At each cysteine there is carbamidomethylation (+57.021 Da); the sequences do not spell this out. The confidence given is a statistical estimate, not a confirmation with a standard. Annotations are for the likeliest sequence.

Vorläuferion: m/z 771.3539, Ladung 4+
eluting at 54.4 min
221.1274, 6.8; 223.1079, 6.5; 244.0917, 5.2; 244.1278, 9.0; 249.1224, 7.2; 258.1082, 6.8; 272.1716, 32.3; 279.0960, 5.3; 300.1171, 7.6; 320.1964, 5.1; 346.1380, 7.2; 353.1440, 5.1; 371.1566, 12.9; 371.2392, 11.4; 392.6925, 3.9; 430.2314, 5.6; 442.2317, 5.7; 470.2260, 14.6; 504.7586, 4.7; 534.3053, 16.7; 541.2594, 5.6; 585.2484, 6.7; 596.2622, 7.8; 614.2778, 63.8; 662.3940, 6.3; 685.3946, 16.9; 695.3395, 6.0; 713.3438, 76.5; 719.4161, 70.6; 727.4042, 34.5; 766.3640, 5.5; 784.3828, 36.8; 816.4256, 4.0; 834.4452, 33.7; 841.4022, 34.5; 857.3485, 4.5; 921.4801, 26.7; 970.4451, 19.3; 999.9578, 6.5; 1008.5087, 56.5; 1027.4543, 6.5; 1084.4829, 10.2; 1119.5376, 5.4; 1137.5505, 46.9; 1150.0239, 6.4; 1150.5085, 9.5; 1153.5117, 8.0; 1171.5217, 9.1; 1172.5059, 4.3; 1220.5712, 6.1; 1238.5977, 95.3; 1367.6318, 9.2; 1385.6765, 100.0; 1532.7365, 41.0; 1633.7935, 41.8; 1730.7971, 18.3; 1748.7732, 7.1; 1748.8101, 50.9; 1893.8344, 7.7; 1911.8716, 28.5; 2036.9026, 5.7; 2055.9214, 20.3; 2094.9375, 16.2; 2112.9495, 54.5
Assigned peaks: y2 272.1716, y3 371.2392, y4 534.3053, y5 662.3940, y6 719.4161, y7 834.4452, y8 921.4801, y9 1008.5087, y9++ 504.7586, y10 1137.5505, y11 1238.5977, y12 1385.6765, y13 1532.7365, y14 1633.7935, y15 1748.8101, y16 1911.8716, y17++ 999.9578, y18 2055.9214, y19 2112.9495, b2 244.1278, b6 614.2778, b7 713.3438, b8 784.3828, b8++ 392.6925, b9 841.4022, b10 970.4451, b12 1084.4829, b13 1171.5217, y10-H2O 1119.5376, y15-H2O 1730.7971, y19-H2O 2094.9375, b6-H2O 596.2622, b7-H2O 695.3395, b8-H2O 766.3640, b13-H2O 1153.5117, internal TF-CO 221.1274, internal GEG 244.0917, internal TF 249.1224, internal AGE 258.1082, internal YD 279.0960, internal PDS 300.1171, internal PDSA 371.1566, internal PDSAV 470.2260, internal PDSAVA 541.2594
Suggested sequence: KDPDSAVAGEGGSYDTFFTESSN(deam)GKYVPR 0.99
Monoisotopic mass: 3081.3840 Da; Bonds covered: 23 of 28; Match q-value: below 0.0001; Protein: Tubulin alpha chain (SMACR_04628, A0A8S9A4Y9); Protein positions: 37-65; Measured neutral mass: 3081.386 Da; Order not fixed by the main ion series: K1-D2, P3-A6, P28-R29

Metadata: The sample material stems from Sordaria macrospora. Recorded for this sample: strain: R19027 (wild type); genotype: wild type; genome: PRJNA391581; material: mycelium; time: 7 days; medium: BMM liquid medium; method: trypsin digestion, pH 8. Proteins were digested with trypsin.